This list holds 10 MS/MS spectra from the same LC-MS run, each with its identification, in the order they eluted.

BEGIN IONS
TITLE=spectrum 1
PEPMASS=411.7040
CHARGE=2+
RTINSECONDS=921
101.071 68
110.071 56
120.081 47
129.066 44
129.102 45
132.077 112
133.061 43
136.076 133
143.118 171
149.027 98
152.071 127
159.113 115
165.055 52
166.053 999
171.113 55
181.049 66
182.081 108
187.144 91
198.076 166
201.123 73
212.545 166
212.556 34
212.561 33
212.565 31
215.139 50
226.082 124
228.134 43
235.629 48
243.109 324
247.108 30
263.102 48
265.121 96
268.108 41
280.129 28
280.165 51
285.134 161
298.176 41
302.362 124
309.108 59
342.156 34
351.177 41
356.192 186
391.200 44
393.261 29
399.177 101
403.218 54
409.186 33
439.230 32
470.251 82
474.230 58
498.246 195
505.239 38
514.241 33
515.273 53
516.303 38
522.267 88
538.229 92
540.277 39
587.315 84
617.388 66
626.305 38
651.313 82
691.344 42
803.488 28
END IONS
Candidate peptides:
1) NQLTTVM[Oxidation] - highly likely, 95%
Theoretical neutral mass: 821.3953 Da | Bonds covered: 4 of 6 | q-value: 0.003 | Stretches of unproven order: N1-Q2
Fragment matches: imm Q at 101.071, y1 at 166.053, y2-CH4SO at 201.123, b2-NH3 at 226.082, b2 at 243.109, y2 at 265.121, b3 at 356.192, y4-CH4SO at 403.218, b4-H2O at 439.230, y5-CH4SO at 516.303, b5-H2O at 540.277, y6-NH3 at 691.344

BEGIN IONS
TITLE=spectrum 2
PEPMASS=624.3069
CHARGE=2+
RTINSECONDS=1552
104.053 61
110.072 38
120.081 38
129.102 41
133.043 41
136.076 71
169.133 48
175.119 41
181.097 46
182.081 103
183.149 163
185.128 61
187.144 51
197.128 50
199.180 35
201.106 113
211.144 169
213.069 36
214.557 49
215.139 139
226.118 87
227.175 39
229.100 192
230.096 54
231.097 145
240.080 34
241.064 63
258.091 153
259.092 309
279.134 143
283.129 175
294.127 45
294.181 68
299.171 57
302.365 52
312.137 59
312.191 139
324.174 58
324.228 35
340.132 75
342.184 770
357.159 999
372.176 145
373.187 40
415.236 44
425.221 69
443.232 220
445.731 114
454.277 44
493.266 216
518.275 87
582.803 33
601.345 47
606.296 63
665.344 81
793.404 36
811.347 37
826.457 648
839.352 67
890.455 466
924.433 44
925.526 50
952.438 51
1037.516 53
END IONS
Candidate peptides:
1) C[Carbamidomethyl]PVPQFPVM[Oxidation]R isolated at M+1 - almost certain, 99%
Theoretical neutral mass: 1245.5998 Da | Bonds covered: 6 of 9 | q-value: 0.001 | Stretches of unproven order: C1-P2, P7-M9
Fragment matches: imm M at 104.053, imm F at 120.081, a1 at 133.043, y1 at 175.119, a2 at 230.096, b2-H2O at 240.080, b2 at 258.091, int PVP at 294.181, b3 at 357.159, int PQF at 373.187, y7^2 at 445.731, y4-CH4SO at 454.277, y4 at 518.275, y5-CH4SO at 601.345, y5 at 665.344, y6 at 793.404, y7-CH4SO at 826.457, y7 at 890.455, y8-CH4SO at 925.526

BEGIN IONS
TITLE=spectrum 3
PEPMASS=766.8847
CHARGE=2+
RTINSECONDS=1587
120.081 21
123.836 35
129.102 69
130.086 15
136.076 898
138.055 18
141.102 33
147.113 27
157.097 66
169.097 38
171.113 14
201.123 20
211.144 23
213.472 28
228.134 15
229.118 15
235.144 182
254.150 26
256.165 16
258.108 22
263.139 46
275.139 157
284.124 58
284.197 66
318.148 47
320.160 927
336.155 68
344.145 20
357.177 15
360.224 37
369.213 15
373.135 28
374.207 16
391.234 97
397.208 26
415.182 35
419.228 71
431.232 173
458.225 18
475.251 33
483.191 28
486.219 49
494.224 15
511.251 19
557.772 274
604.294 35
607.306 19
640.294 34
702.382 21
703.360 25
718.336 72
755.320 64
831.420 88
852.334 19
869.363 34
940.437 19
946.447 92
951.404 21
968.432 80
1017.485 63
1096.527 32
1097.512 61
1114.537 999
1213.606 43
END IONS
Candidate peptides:
1) GVYVPADLNEDNVK - almost certain, 99%
Theoretical neutral mass: 1531.7518 Da | Bonds covered: 11 of 13 | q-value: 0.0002 | Stretches of unproven order: G1-V2, N12-V13
Fragment matches: a2 at 129.102, y1-NH3 at 130.086, imm Y at 136.076, int PA-CO at 141.102, y1 at 147.113, b2 at 157.097, int PA at 169.097, int DL-CO at 201.123, int LN at 228.134, int DL at 229.118, int VY-CO at 235.144, int VY at 263.139, int PAD at 284.124, b3 at 320.160, int LNE at 357.177, y3 at 360.224, a4 at 391.234, int PADL at 397.208, b4 at 419.228, int YVPA at 431.232, y4-NH3 at 458.225, y4 at 475.251, int PADLN at 511.251, y10^2 at 557.772, y5 at 604.294, y11^2 at 607.306, int PADLNE at 640.294, y6 at 718.336, y7 at 831.420, y8 at 946.447, y9 at 1017.485, y10-H2O at 1096.527, y10-NH3 at 1097.512, y10 at 1114.537, y11 at 1213.606

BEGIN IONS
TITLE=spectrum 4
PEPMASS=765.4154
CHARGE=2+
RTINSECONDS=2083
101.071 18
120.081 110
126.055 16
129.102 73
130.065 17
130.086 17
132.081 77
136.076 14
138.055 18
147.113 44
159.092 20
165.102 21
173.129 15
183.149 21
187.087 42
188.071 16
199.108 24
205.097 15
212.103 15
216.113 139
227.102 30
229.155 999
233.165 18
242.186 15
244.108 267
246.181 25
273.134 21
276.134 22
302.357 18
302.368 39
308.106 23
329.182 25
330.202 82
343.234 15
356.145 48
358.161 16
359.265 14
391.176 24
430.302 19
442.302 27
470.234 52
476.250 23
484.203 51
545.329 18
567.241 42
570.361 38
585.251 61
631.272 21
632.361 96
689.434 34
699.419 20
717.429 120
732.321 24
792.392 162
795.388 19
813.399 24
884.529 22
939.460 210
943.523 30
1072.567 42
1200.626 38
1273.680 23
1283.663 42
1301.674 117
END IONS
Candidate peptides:
1) KITVQFPEEQTPL - almost certain, 99%
Theoretical neutral mass: 1528.8137 Da | Bonds covered: 9 of 12 | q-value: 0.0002 | From protein: NADH-quinone oxidoreductase subunit I (nuoI, Q5ZRU6) | Stretches of unproven order: K1-I2, P7-E8, P12-L13
Fragment matches: imm Q at 101.071, imm F at 120.081, int TP at 199.108, int PE at 227.102, y2 at 229.155, b2 at 242.186, int QF at 276.134, int TVQ at 329.182, y3 at 330.202, b3 at 343.234, int PEE at 356.145, b4 at 442.302, int TVQF at 476.250, int PEEQ at 484.203, b5 at 570.361, int PEEQT at 585.251, a6 at 689.434, b6-H2O at 699.419, b6 at 717.429, y7-H2O at 795.388, y7 at 813.399, b8 at 943.523, b9 at 1072.567, b10 at 1200.626, a11 at 1273.680, b11-H2O at 1283.663, b11 at 1301.674

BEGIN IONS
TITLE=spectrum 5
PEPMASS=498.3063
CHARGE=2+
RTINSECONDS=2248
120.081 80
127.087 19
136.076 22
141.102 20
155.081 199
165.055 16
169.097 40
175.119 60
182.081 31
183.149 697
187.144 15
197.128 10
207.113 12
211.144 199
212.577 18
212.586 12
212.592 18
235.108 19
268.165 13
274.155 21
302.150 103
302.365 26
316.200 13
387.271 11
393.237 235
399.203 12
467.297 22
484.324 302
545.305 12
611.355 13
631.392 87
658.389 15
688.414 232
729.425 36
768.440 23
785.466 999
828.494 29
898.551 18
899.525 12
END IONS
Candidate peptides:
1) PLPGFPVIR - almost certain, 99%
Theoretical neutral mass: 994.5964 Da | Bonds covered: 7 of 8 | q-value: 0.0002 | Stretches of unproven order: V7-I8
Fragment matches: imm F at 120.081, int PG-CO at 127.087, int PG at 155.081, y1 at 175.119, a2 at 183.149, int PV at 197.128, b2 at 211.144, int LPG at 268.165, int PGF at 302.150, y5^2 at 316.200, y3 at 387.271, y7^2 at 393.237, int PGFP at 399.203, y4-NH3 at 467.297, y4 at 484.324, int PGFPVI at 611.355, y5 at 631.392, y6 at 688.414, y7-NH3 at 768.440, y7 at 785.466, y8 at 898.551

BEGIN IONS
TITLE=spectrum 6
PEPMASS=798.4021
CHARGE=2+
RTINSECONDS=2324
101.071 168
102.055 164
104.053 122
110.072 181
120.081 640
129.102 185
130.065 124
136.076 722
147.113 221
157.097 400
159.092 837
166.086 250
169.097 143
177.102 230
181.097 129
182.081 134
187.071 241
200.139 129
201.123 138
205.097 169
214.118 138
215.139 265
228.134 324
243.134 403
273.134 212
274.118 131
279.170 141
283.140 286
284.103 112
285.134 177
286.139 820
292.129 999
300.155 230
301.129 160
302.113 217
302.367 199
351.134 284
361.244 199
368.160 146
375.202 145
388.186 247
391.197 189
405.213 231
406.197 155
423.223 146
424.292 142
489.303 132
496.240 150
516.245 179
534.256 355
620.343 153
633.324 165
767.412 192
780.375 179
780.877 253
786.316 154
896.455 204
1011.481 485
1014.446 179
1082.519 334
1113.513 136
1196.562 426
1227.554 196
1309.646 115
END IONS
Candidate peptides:
1) VGELNADEFMQTIK isolated at M+1 - highly likely, 90%
Theoretical neutral mass: 1593.7709 Da | Bonds covered: 11 of 13 | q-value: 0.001 | Stretches of unproven order: V1-G2, T12-I13
Fragment matches: imm Q at 101.071, imm E at 102.055, imm M at 104.053, imm F at 120.081, a2 at 129.102, y1 at 147.113, b2 at 157.097, b3 at 286.139, int GEL at 300.155, y3 at 361.244, y4 at 489.303, b5-NH3 at 496.240, y5 at 620.343, y6 at 767.412, y7 at 896.455, y8 at 1011.481, y9 at 1082.519, y10 at 1196.562, y11 at 1309.646

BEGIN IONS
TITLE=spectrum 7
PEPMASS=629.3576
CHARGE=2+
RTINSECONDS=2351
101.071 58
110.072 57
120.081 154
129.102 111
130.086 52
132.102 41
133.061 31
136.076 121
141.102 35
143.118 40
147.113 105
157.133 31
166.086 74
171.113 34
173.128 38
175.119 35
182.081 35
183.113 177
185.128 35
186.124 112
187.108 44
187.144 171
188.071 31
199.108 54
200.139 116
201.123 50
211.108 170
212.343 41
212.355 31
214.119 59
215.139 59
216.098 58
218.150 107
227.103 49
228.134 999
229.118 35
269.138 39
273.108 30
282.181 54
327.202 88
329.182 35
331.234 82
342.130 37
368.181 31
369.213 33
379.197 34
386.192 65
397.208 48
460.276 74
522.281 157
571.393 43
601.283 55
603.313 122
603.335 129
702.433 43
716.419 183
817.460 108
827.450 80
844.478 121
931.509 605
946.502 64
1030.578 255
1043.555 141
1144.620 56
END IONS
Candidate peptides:
1) LNVSQLE[Methyl]EIAK - highly likely, 85%
Theoretical neutral mass: 1256.6976 Da | Bonds covered: 10 of 10 | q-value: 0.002 | From protein: Large ribosomal subunit protein uL11 (rplK, Q5ZYQ4) | Stretches of unproven order: none
Fragment matches: imm Q at 101.071, y1-H2O at 129.102, y1-NH3 at 130.086, y1 at 147.113, int IA-CO at 157.133, int IA at 185.128, int NV-CO at 186.124, int VS at 187.108, a2 at 200.139, y2-NH3 at 201.123, b2-NH3 at 211.108, int NV at 214.119, int SQ at 216.098, y2 at 218.150, b2 at 228.134, int E[Methyl]E at 273.108, b3 at 327.202, int SQL at 329.182, y3 at 331.234, int LE[Methyl]E-H2O at 368.181, int LE[Methyl]E at 386.192, b4-NH3 at 397.208, y4 at 460.276, y5 at 603.335, y6 at 716.419, y7-NH3 at 827.450, y7 at 844.478, y8 at 931.509, y9 at 1030.578, y10 at 1144.620

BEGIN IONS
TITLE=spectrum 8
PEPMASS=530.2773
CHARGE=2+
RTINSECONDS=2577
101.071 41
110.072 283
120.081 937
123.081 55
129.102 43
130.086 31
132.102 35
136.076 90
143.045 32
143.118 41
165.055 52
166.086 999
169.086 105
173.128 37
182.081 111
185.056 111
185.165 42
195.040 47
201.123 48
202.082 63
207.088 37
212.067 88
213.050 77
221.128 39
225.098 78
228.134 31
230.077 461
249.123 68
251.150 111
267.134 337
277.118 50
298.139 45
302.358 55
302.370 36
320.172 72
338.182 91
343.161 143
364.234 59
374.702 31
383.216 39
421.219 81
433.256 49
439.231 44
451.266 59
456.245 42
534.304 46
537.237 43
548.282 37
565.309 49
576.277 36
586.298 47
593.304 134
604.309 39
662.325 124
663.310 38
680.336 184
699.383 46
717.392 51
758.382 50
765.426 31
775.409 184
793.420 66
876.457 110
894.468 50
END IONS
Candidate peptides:
1) DNILHSLTF - almost certain, 99%
Theoretical neutral mass: 1058.5397 Da | Bonds covered: 7 of 8 | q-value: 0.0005 | Stretches of unproven order: D1-N2
Fragment matches: imm H at 110.072, imm F at 120.081, y1 at 166.086, int SL-CO at 173.128, int SL at 201.123, a2 at 202.082, int HS-H2O at 207.088, b2-H2O at 212.067, b2-NH3 at 213.050, int HS at 225.098, int NI at 228.134, b2 at 230.077, y2-H2O at 249.123, int LH at 251.150, y2 at 267.134, int LHS-H2O at 320.172, int LHS at 338.182, b3 at 343.161, int ILH at 364.234, int HSLT at 439.231, int ILHS at 451.266, b4 at 456.245, a5 at 565.309, b5-NH3 at 576.277, y5-H2O at 586.298, b5 at 593.304, y5 at 604.309, b6-H2O at 662.325, b6-NH3 at 663.310, b6 at 680.336, y6-H2O at 699.383, y6 at 717.392, a7 at 765.426, b7-H2O at 775.409, b7 at 793.420, b8-H2O at 876.457, b8 at 894.468

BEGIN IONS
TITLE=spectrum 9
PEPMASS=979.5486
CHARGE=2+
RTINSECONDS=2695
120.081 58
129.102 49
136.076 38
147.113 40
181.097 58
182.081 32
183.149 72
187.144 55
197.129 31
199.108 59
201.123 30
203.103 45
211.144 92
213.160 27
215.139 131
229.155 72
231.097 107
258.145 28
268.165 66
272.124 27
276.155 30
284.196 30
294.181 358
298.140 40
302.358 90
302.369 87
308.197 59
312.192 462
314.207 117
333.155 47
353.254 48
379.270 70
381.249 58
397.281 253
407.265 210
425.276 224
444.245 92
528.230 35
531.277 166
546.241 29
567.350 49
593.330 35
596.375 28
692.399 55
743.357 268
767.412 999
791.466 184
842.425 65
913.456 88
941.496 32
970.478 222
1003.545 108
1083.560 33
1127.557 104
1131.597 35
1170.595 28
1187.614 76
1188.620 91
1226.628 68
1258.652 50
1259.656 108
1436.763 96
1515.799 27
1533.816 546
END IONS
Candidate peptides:
1) IPTIPPIVGEVVPDSPAEK - almost certain, 99%
Theoretical neutral mass: 1957.0772 Da | Bonds covered: 13 of 18 | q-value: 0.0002 | Stretches of unproven order: I1-P2, P6-I7, G9-E10, P13-D14, P16-A17
Fragment matches: y1-H2O at 129.102, y1 at 147.113, int PT-H2O at 181.097, a2 at 183.149, int TI-CO at 187.144, int VP at 197.129, int PT at 199.108, b2 at 211.144, int IV at 213.160, int TI at 215.139, y2-H2O at 258.145, y2 at 276.155, a3 at 284.196, b3-H2O at 294.181, int PAE at 298.140, int IPP at 308.197, b3 at 312.192, a4 at 397.281, b4-H2O at 407.265, b4 at 425.276, y4 at 444.245, y5 at 531.277, int PPIVGE at 593.330, y7 at 743.357, y15^2 at 767.412, y8 at 842.425, y9 at 941.496, y11 at 1127.557, y12 at 1226.628, y14 at 1436.763, y15-H2O at 1515.799, y15 at 1533.816

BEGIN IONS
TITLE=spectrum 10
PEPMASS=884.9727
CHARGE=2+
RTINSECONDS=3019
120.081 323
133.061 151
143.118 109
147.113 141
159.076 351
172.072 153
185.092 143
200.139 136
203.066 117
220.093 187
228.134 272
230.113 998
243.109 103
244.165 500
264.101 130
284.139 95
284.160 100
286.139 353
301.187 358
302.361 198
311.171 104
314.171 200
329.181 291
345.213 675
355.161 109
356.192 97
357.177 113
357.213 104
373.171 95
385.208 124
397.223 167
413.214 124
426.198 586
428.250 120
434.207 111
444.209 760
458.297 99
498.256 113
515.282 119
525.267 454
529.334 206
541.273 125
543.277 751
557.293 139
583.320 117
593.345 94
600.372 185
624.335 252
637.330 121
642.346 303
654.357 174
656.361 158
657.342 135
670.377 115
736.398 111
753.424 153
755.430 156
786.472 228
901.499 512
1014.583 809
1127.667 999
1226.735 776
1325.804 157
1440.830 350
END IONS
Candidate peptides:
1) NLNAQIVNLNQIIGNM - highly likely, 90%
Theoretical neutral mass: 1767.9302 Da | Bonds covered: 7 of 15 | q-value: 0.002 | Stretches of unproven order: N1-L2, N3-A4, N8-I12, I13-G14, N15-M16
Fragment matches: a2 at 200.139, b2 at 228.134, y2 at 264.101, b4 at 413.214, y4 at 434.207, b5 at 541.273, b6-NH3 at 637.330, b6 at 654.357, b7-NH3 at 736.398, b7 at 753.424

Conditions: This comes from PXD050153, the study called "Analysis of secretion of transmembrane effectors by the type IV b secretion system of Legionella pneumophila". Sample origin: Legionella pneumophila. Protein digestion was performed with trypsin. MS2 spectra: HCD, acquired on Q Exactive.